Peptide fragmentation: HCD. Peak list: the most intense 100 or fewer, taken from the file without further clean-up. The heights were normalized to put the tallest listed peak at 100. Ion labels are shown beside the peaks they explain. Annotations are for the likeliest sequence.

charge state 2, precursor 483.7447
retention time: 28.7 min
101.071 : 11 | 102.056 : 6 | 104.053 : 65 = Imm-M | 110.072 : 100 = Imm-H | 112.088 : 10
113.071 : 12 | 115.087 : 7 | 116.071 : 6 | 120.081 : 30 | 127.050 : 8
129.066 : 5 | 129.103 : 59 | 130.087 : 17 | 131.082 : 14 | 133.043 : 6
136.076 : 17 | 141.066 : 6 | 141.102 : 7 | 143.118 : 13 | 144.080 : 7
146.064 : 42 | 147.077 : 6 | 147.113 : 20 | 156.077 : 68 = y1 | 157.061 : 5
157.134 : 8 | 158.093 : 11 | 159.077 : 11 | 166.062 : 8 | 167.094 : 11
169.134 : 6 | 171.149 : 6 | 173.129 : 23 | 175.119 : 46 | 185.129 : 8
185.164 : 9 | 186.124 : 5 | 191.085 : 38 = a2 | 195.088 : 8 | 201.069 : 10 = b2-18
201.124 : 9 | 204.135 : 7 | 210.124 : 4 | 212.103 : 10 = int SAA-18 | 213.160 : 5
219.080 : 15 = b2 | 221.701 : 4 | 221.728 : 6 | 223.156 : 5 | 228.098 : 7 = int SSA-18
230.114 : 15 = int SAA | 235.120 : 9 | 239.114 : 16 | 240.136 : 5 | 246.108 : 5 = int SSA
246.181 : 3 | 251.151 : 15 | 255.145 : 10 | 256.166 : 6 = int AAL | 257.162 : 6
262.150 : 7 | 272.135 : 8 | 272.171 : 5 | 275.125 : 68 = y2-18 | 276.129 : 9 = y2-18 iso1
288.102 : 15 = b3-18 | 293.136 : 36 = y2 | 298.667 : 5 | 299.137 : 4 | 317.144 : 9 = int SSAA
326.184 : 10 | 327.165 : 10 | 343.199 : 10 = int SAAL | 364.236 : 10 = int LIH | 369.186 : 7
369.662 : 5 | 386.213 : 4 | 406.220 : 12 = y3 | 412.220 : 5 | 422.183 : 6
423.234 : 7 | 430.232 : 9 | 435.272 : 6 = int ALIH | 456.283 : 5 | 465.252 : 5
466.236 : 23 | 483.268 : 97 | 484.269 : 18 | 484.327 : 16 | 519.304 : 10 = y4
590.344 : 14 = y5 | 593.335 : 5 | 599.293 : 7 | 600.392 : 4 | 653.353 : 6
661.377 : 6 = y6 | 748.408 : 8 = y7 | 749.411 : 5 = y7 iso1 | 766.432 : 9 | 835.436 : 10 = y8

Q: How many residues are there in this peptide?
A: The peptide has 9 residues.

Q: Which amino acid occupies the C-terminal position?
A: That is histidine (H).

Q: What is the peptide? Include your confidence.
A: MSSAALIHH
Confidence: very high

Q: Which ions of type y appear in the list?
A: y1, y2, y3, y4, y5, y6, y7 and y8.

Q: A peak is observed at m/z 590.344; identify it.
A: m/z 590.344 corresponds to y5, i.e. the last 5 residues (ALIHH), charge 1+.

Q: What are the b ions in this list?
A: b2.

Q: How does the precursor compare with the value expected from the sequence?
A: Error -0.5 ppm vs. calculated m/z 483.7449.